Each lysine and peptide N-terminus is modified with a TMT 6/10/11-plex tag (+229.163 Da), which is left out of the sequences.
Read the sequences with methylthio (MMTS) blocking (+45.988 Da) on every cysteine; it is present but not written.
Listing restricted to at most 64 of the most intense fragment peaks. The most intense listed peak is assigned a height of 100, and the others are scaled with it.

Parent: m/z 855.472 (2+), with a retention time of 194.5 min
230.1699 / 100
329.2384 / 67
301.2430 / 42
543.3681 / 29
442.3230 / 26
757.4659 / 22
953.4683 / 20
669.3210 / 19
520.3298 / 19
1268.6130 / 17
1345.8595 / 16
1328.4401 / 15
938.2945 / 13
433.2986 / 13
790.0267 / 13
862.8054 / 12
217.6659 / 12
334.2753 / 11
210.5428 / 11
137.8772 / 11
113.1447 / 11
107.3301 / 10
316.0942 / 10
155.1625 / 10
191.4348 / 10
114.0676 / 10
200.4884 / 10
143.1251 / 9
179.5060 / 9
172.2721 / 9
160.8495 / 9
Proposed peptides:
* VITVDGNICSGK (firm)
Mods: only the fixed ones
Backbone bonds with an ion: 7 of 11
Fragment ions:
| m/z | ion |
|---|---|
| 230.1699 | intact tag |
| 329.2384 | b_1 |
| 301.2430 | a_1 |
| 543.3681 | b_3 |
| 442.3230 | b_2 |
| 757.4659 | b_5 |
| 953.4683 | y_7 |
| 669.3210 | y_4 |
| 520.3298 | y_3 |
| 1268.6130 | y_10 |
| 433.2986 | y_2 |

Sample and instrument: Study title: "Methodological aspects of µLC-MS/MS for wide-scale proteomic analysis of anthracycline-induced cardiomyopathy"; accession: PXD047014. The sample was prepared from Oryctolagus cuniculus. The study tests whether microflow LC-MS/MS can replace nanoflow LC-MS/MS for deep TMT-based proteomics, applied to rabbit left ventricular myocardium from severe daunorubicin-induced cardiomyopathy. Three daunorubicin-treated and three saline control rabbits were TMT-labelled, pooled, and analysed after 1D or 2D (high-pH fractionation) separation. Conditions of this sample: strain: New Zealand White; material: left ventricular myocardium; tmt channels: daunorubicin-treated and saline control, 3 animals each. The digest was prepared with trypsin. Which instrument and fragmentation? Q Exactive and HCD.